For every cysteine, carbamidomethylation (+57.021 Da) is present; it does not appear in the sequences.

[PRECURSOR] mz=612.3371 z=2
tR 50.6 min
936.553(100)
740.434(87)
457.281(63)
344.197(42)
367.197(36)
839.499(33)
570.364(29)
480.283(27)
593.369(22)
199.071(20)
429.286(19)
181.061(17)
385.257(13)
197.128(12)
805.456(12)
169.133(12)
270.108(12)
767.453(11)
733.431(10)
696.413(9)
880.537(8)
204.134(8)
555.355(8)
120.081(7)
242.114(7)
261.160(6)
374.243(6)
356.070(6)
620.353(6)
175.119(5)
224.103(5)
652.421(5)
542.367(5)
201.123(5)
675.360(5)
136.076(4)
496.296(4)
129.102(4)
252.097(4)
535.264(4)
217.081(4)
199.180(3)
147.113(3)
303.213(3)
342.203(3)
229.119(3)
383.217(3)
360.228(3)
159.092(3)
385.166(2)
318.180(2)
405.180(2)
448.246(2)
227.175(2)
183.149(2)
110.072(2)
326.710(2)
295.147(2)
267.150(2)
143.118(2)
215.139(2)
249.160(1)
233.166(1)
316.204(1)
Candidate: (ac)-SSAPVFLIYGK - very strong, 99%
Monoisotopic mass: 1222.6598 Da
Precursor error: -0.1 ppm
Intensity explained: 73%
Bond coverage: 9 of 10
Assigned peaks: 147.113 = y1 | 204.134 = y2 | 367.197 = y3 | 480.283 = y4 | 593.369 = y5 | 740.434 = y6 | 839.499 = y7 | 936.553 = y8 | 217.081 = b2 | 129.102 = y1-H2O | 199.071 = b2-H2O | 270.108 = b3-H2O | 169.133 = internal-PV-CO | 197.128 = internal-PV | 233.166 = internal-FL-CO | 261.160 = internal-FL | 344.197 = internal-PVF | 360.228 = internal-VFL | 374.243 = internal-FLI | 457.281 = internal-PVFL | 570.364 = internal-PVFLI | 733.431 = internal-PVFLIY | 120.081 = imm F | 136.076 = imm Y
Probably mixed in: LLDLENEELASLLHAR (3+, m/z 612.67): 175.119 = y1 | 227.175 = b2 | 342.203 = b3 | 383.217 = y3 | 496.296 = y4 | 696.413 = y6 | 767.453 = y7 | 880.537 = y8

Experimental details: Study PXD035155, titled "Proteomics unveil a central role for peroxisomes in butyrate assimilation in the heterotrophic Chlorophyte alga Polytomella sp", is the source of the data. Biological source: Polytomella sp. SAG 198.80. The protease here was trypsin. Measured on Q Exactive HF.